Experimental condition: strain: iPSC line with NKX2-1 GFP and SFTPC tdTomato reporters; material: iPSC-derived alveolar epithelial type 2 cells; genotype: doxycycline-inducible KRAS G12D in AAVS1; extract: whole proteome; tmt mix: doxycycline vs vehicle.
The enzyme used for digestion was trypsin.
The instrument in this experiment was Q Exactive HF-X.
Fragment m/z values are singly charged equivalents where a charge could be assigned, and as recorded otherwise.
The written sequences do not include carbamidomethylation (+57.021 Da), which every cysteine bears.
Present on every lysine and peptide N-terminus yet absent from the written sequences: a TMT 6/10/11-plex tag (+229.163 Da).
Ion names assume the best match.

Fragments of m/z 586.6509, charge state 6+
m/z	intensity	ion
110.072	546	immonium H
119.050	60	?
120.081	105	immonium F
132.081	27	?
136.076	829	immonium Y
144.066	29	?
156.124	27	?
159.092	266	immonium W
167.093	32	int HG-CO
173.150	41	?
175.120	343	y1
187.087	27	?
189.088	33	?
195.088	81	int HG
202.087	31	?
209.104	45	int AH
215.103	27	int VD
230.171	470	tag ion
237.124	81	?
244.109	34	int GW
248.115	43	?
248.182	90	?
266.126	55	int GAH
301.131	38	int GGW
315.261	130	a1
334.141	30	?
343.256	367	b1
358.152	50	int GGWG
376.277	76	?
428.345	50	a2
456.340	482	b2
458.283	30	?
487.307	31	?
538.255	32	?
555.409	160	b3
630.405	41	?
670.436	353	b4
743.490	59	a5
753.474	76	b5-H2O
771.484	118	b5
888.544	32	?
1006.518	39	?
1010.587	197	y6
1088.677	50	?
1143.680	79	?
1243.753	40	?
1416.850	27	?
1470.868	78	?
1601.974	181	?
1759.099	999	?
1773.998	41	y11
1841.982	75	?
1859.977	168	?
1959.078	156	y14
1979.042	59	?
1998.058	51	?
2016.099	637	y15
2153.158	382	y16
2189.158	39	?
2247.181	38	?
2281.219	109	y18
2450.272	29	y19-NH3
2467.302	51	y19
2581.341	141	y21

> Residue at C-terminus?
Arginine, symbol R.

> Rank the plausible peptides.
IIVDTYGGWGAHGGGAFSGKDYTKVDR [confident]

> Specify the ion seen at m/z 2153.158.
The ion y16 gives the peak at m/z 2153.158; it corresponds to the last 16 residues (HGGGAFSGKDYTKVDR), charge 1+.